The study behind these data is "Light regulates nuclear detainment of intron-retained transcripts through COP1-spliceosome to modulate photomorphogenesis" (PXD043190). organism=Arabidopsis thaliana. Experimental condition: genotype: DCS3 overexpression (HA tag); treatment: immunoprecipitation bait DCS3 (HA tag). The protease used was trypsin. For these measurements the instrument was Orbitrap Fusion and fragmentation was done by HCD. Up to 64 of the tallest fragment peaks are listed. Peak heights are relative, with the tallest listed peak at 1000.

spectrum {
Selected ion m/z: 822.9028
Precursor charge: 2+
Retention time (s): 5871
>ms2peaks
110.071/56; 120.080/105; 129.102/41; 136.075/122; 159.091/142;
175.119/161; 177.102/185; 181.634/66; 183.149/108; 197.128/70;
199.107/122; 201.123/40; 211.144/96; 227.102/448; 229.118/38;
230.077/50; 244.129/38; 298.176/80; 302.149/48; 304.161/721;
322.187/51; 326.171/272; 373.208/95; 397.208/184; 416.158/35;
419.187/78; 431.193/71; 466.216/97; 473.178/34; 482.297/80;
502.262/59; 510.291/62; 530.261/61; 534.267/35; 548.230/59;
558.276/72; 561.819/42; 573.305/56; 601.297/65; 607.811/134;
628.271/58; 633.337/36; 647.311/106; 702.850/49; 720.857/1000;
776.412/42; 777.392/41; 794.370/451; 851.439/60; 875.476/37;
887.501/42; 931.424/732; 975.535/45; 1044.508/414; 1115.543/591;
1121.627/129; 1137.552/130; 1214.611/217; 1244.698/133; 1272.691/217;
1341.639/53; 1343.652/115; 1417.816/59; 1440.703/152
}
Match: GFPEVALHFVEDER (confidence 99%)
Mods: none | Calculated monoisotopic mass: 1643.7944 Da | Precursor error: -2.0 ppm | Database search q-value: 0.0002 | Observed mass: 1643.791 Da | Residues whose order the peaks leave open: G1-F2, F9-V10
Identified fragments:
110.071 immonium H
120.080 immonium F
175.119 y(1)
177.102 a(2)
199.107 int. PE-CO
201.123 int. EV-CO
227.102 int. PE
229.118 int. EV
302.149 b(3)
304.161 y(2)
322.187 int. ALH
326.171 int. PEV
397.208 int. PEVA
419.187 y(3)
431.193 b(4)
466.216 y(7)^2
502.262 a(5)
510.291 int. PEVAL
530.261 b(5)
548.230 y(4)
558.276 y(9)^2
573.305 a(6)
601.297 b(6)
607.811 y(10)^2
720.857 y(12)^2
794.370 y(6)
851.439 b(8)
931.424 y(7)
1044.508 y(8)
1115.543 y(9)
1214.611 y(10)
1341.639 b(12)
1343.652 y(11)
1440.703 y(12)